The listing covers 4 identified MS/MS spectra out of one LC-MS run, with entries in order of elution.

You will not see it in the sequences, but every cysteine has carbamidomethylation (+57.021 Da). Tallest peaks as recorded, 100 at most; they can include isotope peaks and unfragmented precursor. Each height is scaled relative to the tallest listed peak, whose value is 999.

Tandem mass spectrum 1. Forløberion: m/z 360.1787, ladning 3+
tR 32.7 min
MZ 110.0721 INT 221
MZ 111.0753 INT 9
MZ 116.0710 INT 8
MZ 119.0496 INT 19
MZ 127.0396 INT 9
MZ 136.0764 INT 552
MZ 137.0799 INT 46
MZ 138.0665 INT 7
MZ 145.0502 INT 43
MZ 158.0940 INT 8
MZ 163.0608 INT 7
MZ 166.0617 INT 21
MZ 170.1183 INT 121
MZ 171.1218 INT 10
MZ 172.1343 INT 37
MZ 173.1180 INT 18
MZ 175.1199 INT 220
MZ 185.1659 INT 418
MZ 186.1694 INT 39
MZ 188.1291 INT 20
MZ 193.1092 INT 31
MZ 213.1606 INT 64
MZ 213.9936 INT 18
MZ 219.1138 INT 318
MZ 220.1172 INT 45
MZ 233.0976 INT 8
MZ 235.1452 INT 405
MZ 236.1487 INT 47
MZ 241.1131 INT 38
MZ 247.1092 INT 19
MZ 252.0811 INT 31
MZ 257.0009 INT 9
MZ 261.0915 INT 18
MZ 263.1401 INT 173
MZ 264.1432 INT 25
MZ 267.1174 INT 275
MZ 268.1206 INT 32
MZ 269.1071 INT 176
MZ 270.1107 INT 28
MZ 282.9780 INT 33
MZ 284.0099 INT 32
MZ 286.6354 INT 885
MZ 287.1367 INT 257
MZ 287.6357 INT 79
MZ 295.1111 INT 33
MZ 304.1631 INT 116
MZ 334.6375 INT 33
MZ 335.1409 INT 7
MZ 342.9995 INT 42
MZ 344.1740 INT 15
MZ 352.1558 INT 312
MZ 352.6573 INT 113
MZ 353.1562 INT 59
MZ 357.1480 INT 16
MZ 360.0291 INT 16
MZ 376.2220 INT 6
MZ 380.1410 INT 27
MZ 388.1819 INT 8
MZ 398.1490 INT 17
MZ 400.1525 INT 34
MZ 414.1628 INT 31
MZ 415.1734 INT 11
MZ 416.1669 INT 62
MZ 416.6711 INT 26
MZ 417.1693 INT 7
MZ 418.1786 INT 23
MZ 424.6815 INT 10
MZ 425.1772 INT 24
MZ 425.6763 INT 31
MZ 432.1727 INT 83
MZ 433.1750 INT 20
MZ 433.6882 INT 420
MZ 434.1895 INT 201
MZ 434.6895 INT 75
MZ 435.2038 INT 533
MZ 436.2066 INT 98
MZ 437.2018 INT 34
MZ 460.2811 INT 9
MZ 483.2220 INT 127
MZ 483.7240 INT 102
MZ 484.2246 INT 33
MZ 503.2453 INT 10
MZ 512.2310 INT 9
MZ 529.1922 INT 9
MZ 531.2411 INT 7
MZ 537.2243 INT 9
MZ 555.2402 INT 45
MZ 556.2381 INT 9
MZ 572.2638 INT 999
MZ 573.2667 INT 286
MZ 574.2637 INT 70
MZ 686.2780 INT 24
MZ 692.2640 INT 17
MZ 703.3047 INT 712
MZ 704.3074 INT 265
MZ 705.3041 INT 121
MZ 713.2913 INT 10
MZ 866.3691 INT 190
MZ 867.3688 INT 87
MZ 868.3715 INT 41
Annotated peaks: {"110.0721": "imm H", "111.0753": "imm H M+1", "136.0764": "imm Y", "137.0799": "imm Y M+1", "158.0940": "y1-NH3+", "175.1199": "y1+", "185.1659": "a2+", "186.1694": "a2+ M+1", "213.1606": "b2+", "233.0976": "int. ME-CO", "235.1452": "int. VY-CO", "236.1487": "int. VY-CO M+1", "241.1131": "int. MH-CO", "261.0915": "int. ME", "263.1401": "int. VY", "264.1432": "int. VY M+1", "267.1174": "int. YM-CO", "268.1206": "int. YM-CO M+1", "269.1071": "int. MH", "270.1107": "int. MH M+1", "286.6354": "y4++", "287.1367": "y4++ M+1", "287.6357": "y4++ M+2", "295.1111": "int. YM", "304.1631": "y2+", "352.1558": "y5++", "352.6573": "y5++ M+1", "353.1562": "y5++ M+2", "376.2220": "b3+", "380.1410": "int. HME-H2O", "398.1490": "int. HME", "418.1786": "y3-NH3+", "424.6815": "y6-H2O++", "425.1772": "y6-NH3++", "432.1727": "int. YMH", "433.1750": "int. YMH M+1", "433.6882": "y6++", "434.1895": "y6++ M+1", "434.6895": "y6++ M+2", "435.2038": "y3+", "436.2066": "y3+ M+1", "483.2220": "y7++", "483.7240": "y7++ M+1", "484.2246": "y7++ M+2", "529.1922": "int. MHME", "531.2411": "int. VYMH", "555.2402": "y4-NH3+", "572.2638": "y4+", "573.2667": "y4+ M+1", "686.2780": "y5-NH3+", "703.3047": "y5+", "704.3074": "y5+ M+1", "866.3691": "y6+", "867.3688": "y6+ M+1", "868.3715": "y6+ M+2"}
Plausible peptides:
1. IVYMHMER [0.99]
Molecular formula: C47H75N13O12S2
Source protein: Regulator of G-protein signaling 13 (RGS13, O14921)
Protein's organism: Homo sapiens

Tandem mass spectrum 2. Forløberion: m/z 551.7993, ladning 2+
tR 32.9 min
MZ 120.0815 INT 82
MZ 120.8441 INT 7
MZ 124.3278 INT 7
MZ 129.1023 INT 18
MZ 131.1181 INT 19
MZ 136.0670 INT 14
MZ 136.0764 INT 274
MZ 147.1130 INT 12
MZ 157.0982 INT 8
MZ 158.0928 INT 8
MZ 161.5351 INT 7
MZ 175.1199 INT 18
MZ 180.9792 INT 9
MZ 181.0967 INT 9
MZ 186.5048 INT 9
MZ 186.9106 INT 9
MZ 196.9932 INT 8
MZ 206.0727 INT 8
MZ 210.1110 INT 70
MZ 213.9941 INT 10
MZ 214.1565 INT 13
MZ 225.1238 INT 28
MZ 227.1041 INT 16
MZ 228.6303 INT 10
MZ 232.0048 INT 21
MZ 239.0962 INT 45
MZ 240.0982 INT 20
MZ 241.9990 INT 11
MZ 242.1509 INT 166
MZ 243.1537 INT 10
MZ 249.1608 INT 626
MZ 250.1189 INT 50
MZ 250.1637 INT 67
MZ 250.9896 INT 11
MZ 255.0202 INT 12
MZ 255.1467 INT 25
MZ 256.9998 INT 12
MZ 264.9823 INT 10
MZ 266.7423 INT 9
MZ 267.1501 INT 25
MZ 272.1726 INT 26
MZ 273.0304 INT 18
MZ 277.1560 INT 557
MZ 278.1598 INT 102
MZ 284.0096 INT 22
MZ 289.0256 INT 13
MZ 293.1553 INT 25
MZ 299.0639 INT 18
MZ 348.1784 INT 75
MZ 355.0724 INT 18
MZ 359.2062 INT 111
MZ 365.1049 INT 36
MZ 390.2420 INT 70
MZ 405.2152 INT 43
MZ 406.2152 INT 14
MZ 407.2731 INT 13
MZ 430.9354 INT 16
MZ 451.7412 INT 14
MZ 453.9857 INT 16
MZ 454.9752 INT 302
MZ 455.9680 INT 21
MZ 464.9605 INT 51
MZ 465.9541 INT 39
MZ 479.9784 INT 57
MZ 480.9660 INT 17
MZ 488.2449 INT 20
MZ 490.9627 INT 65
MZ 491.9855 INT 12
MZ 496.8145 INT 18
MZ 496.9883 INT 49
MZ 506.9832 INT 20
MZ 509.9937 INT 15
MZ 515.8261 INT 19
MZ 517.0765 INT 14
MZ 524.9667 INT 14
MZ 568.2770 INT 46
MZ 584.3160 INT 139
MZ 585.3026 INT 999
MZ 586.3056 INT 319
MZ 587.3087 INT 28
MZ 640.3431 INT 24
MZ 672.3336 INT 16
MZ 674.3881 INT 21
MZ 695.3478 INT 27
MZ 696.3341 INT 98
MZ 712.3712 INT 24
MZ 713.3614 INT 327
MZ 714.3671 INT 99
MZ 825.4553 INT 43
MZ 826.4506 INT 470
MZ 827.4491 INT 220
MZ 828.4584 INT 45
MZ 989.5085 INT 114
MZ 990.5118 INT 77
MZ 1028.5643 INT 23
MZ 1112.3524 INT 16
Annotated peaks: {"136.0764": "imm Y", "158.0928": "y1-NH3+", "175.1199": "y1+", "214.1565": "int. IQ-CO", "227.1041": "int. PQ[+0.9840]", "242.1509": "int. IQ", "243.1537": "int. IQ M+1", "249.1608": "a2+", "250.1637": "a2+ M+1", "255.1467": "y2-NH3+", "272.1726": "y2+", "277.1560": "b2+", "278.1598": "b2+ M+1", "293.1553": "y5++", "348.1784": "y6-H2O++", "359.2062": "y3+", "390.2420": "b3+", "405.2152": "y7-NH3++", "488.2449": "y4+", "568.2770": "y5-NH3+", "585.3026": "y5+", "586.3056": "y5+ M+1", "587.3087": "y5+ M+2", "695.3478": "y6-H2O+", "696.3341": "y6-NH3+", "713.3614": "y6+", "714.3671": "y6+ M+1", "826.4506": "y7+", "827.4491": "y7+ M+1", "828.4584": "y7+ M+2", "989.5085": "y8+", "990.5118": "y8+ M+1"}
Plausible peptides:
1. IYIQPQ[+0.9840]SPR [0.99]
Molecular formula: C50H79N13O15
Source protein: Regulator of G-protein signaling 13 (RGS13, O14921)
Protein's organism: Homo sapiens

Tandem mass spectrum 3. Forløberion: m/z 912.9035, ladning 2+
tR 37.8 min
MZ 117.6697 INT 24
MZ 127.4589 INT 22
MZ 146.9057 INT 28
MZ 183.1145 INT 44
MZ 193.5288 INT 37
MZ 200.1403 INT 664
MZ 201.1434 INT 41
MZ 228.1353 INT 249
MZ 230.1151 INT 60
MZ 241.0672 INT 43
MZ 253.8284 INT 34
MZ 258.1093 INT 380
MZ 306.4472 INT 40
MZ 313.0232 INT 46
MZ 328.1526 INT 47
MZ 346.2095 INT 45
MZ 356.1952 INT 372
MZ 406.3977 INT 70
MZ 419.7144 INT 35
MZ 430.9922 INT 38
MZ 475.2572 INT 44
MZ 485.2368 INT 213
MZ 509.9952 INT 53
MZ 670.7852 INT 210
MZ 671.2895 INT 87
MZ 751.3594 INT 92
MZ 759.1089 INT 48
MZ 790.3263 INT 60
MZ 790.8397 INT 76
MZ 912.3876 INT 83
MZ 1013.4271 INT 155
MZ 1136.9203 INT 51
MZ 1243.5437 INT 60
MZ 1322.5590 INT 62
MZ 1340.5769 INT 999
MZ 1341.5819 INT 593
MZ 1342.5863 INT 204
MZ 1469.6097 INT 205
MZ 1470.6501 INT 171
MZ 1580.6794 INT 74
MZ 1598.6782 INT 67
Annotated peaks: {"200.1403": "a2+", "201.1434": "a2+ M+1", "228.1353": "b2+", "230.1151": "int. QE-CO", "258.1093": "int. QE", "328.1526": "int. EPT", "356.1952": "b3+", "485.2368": "b4+", "670.7852": "y11++", "671.2895": "y11++ M+1", "790.3263": "y13-H2O++", "790.8397": "y13-NH3++", "1013.4271": "y8+", "1322.5590": "y11-H2O+", "1340.5769": "y11+", "1341.5819": "y11+ M+1", "1342.5863": "y11+ M+2", "1469.6097": "y12+"}
Plausible peptides:
1. NIQEPTETCFEEAQ[+0.9840]K [0.90]
Molecular formula: C76H117N19O31S
Source protein: Regulator of G-protein signaling 13 (RGS13, O14921)
Protein's organism: Homo sapiens

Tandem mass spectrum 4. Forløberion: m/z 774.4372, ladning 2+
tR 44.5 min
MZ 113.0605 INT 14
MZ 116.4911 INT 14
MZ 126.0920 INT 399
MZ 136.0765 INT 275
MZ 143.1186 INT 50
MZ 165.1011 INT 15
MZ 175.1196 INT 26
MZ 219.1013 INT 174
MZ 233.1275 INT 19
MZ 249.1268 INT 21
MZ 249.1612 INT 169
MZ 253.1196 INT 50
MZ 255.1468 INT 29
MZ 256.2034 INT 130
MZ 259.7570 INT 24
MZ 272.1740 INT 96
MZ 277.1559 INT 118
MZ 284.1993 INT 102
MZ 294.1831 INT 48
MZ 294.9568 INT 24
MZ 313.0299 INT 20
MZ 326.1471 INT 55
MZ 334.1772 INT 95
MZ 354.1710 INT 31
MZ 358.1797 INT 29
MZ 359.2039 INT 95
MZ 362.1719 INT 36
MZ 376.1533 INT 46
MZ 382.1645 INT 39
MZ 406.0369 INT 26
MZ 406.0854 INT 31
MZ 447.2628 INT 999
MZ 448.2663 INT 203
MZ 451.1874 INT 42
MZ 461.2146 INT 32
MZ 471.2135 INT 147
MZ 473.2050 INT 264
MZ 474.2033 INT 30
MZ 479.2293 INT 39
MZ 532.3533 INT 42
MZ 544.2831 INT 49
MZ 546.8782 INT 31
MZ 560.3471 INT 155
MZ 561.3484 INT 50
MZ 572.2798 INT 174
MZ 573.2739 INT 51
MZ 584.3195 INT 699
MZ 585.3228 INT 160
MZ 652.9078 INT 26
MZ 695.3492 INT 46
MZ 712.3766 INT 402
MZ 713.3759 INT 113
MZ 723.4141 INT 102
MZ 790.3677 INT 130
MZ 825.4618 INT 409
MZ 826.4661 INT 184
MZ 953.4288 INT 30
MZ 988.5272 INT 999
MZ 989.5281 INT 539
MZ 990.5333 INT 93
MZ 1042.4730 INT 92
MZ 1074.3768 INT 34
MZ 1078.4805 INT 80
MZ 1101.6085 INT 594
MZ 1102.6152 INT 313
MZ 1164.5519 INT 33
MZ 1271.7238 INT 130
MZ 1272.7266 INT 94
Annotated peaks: {"126.0920": "imm K(ac)-NH3", "136.0765": "imm Y", "143.1186": "imm K(ac)", "175.1196": "y1+", "249.1612": "a2+", "255.1468": "y2-NH3+", "256.2034": "int. K[+42.0106]I-CO", "272.1740": "y2+", "277.1559": "b2+", "284.1993": "int. K[+42.0106]I", "334.1772": "int. YK[+42.0106]", "359.2039": "y3+", "447.2628": "b3+", "448.2663": "b3+ M+1", "532.3533": "a4+", "560.3471": "b4+", "561.3484": "b4+ M+1", "584.3195": "y5+", "585.3228": "y5+ M+1", "695.3492": "y6-NH3+", "712.3766": "y6+", "713.3759": "y6+ M+1", "723.4141": "b5+", "825.4618": "y7+", "826.4661": "y7+ M+1", "988.5272": "y8+", "989.5281": "y8+ M+1", "990.5333": "y8+ M+2", "1101.6085": "y9+", "1102.6152": "y9+ M+1", "1271.7238": "y10+", "1272.7266": "y10+ M+1"}
Plausible peptides:
1. LYK[+42.0106]IYIQPQSPR [0.90]
2. [+42.0106]-LYKIYIQPQSPR [0.10]
Positional isomers that this scan does not fully resolve.
Molecular formula: C73H114N18O19
Source protein: Regulator of G-protein signaling 13 (RGS13, O14921)
Protein's organism: Homo sapiens

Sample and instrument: The sample material stems from Homo sapiens. Protease used: trypsin. Fragmented using HCD.